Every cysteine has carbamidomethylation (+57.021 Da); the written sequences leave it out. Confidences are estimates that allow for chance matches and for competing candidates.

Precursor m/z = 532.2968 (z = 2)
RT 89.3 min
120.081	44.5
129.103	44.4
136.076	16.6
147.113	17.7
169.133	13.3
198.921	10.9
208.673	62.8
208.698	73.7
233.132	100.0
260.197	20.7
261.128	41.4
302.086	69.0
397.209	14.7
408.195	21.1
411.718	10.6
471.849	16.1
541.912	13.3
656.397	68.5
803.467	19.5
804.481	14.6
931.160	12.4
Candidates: {"M[Oxidation]IFPAIDLK": "99%"}
Mods: oxidation on M1
Molecular formula: C50H82N10O13S
Theoretical neutral mass: 1062.5784 Da
Mass error: +0.7 ppm
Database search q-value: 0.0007
Source protein: 1-(5-phosphoribosyl)-5-[(5-phosphoribosylamino)methylideneamino] imidazole-4-carboxamide isomerase (hisA, A0A3S6QQ65)
Residues the ladder does not order: M1-I2, P4-D7
Labelled peaks: 120.081 (imm F), 129.103 (y1-H2O), 147.113 (y1), 233.132 (a2), 260.197 (y2), 261.128 (b2), 397.209 (int PAID), 408.195 (b3), 656.397 (y6), 803.467 (y7)

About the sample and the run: Sample details: organism: Liquorilactobacillus hordei; strain: TMW 1.1822; material: whole culture cells; treatment: none (single culture); time: 10 hour; medium: water kefir medium. Enzyme: trypsin. Acquired on Q Exactive HF with HCD.